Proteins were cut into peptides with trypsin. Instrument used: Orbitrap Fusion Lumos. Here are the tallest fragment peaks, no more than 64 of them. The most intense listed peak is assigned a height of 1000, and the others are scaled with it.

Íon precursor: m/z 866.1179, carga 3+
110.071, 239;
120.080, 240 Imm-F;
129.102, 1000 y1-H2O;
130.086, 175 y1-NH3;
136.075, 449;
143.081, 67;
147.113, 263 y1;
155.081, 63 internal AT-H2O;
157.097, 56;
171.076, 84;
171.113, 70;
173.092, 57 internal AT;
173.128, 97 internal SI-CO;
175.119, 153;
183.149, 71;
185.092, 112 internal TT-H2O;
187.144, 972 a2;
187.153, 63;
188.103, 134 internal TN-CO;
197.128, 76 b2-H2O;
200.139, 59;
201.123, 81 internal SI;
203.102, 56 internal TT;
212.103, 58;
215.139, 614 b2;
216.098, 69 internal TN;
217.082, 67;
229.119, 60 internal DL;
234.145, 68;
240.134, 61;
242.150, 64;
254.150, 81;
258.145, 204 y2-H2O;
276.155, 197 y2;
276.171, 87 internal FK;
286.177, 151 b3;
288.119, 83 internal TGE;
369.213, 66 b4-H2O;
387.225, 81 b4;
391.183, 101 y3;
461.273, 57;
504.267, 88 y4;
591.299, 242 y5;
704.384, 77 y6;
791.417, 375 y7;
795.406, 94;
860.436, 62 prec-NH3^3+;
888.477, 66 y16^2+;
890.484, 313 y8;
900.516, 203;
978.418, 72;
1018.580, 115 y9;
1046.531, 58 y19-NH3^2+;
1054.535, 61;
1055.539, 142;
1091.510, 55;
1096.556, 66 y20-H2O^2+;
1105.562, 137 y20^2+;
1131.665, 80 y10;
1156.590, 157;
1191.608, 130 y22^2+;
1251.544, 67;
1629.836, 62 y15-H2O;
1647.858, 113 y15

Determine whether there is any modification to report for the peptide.
No, nothing to report.

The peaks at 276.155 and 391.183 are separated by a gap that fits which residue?
Taking the difference yields 115.028, in agreement with aspartate (D), residue mass 115.027.

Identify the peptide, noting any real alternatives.
TLATTGEFKGETNDLKVSISLDEK, 0.99